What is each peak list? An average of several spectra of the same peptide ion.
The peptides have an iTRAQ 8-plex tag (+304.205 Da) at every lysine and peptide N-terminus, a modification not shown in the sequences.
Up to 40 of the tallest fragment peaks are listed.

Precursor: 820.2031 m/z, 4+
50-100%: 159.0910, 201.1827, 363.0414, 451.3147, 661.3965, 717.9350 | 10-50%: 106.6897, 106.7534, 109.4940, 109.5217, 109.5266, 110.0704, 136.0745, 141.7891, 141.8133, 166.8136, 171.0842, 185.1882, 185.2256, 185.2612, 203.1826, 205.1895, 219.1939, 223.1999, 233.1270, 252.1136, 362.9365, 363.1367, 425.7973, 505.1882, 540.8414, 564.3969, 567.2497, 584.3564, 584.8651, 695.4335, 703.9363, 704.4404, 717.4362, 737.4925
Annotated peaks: 451.3147 y1 +K; 564.3969 y2 +I; 695.4335 y3 +M; 425.7973 b2^2 +KL; 540.8414 b4^2 +TE; 584.3564 b5^2 +S; 661.3965 b7^2 +PG; 717.9350 b8^2 +L; 505.1882 internal-PYED; 136.0745 imm. Y; 159.0910 imm. W; 584.8651 b5^2 M+1
Interpretation: KLTESPGLINSSPYEDGWMIK, probability 90%
Monoisotopic mass: 3276.7832 Da; Bonds covered: 8 of 20; Order taken from the database: K1-L2, T3-E4, P6-G7, I9-W18

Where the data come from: The sample was taken from Arabidopsis thaliana. The method of fragmentation was HCD.